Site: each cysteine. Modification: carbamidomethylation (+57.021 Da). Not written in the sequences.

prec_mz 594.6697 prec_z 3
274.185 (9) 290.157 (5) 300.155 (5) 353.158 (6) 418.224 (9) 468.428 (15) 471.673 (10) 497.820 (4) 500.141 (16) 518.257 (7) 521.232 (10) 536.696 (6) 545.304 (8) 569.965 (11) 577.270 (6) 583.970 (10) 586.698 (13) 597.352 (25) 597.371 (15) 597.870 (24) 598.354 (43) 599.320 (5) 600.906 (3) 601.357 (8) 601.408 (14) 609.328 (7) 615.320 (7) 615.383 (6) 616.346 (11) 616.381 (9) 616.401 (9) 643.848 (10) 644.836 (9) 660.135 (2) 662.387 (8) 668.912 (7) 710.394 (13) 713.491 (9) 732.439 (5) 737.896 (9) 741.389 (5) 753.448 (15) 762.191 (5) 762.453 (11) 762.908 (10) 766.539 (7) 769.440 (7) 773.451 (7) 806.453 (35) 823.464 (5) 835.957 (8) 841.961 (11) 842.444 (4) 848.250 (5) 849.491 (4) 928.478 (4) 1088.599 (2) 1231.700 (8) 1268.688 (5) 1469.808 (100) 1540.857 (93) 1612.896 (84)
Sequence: VAAAFEPPLRDLVEVR - 90%
Mods: none | Precursor error: +2.1 ppm | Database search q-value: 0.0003 | From protein: Nucleotidyltransferase family protein (CCNA_03330, A0A0H3CBB4) | Position in protein: 83-98 | Taxon: Caulobacter vibrioides
Peak labels: 274.185 y2, 597.352 y10^2, 597.371 y5-18, 598.354 y5-17, 615.383 y5, 806.453 y14^2, 841.961 y15^2, 1469.808 y12, 1540.857 y13

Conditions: Organism(s): Caulobacter vibrioides NA1000. Sample details: strain: NA1000; material: whole cells. Digestion enzyme: trypsin. The peptides were measured on timsTOF Pro.